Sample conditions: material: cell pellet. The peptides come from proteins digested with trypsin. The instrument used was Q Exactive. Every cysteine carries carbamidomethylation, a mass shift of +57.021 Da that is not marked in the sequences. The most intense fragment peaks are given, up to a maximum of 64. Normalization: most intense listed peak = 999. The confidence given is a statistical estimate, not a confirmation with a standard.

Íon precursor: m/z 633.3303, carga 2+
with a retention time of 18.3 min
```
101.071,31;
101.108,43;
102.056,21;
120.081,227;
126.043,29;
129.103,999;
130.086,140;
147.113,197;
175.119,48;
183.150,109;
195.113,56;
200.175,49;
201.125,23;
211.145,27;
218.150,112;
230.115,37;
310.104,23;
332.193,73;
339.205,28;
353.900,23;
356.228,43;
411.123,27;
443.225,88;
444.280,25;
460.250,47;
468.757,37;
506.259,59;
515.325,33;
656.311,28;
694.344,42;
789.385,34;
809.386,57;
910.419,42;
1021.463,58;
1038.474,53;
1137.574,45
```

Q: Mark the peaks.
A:
m/z 147.113: y1+ +K
m/z 218.150: y2+ +A
m/z 332.193: y3+ +N
m/z 460.250: y4+ +Q
m/z 694.344: y6+ +SF
m/z 809.386: y7+ +D
m/z 910.419: y8+ +T
m/z 1038.474: y9+ +Q
m/z 1137.574: y10+ +V
m/z 356.228: b3+ +KVQ
m/z 129.103: y1-H2O+
m/z 130.086: y1-NH3+
m/z 201.125: y2-NH3+
m/z 443.225: y4-NH3+
m/z 1021.463: y9-NH3+
m/z 211.145: b2-NH3+
m/z 339.205: b3-NH3+
m/z 789.385: b7-NH3+
m/z 101.108: a1+
m/z 200.175: a2+
m/z 230.115: internal QT
m/z 101.071: Q immonium
m/z 120.081: F immonium

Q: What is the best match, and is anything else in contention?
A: KVQTDSFQNAK
Posterior probability: 99%
Other contenders: none found